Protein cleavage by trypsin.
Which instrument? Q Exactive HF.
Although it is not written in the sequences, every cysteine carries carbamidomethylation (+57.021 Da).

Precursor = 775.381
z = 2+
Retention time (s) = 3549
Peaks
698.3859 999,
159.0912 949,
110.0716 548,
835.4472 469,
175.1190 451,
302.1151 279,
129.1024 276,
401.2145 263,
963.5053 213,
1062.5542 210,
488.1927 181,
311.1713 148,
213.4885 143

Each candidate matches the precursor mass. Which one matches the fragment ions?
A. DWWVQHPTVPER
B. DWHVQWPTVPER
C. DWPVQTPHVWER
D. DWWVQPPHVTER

The answer is A, DWWVQHPTVPER. The b and y ion matches total 8 for A, 4 for B, 2 for C and 6 for D.

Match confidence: 99%
Fragment matches: 175.1190 = y1; 401.2145 = y3; 698.3859 = y6; 835.4472 = y7; 963.5053 = y8; 1062.5542 = y9; 302.1151 = b2; 488.1927 = b3; 110.0716 = H immonium; 159.0912 = W immonium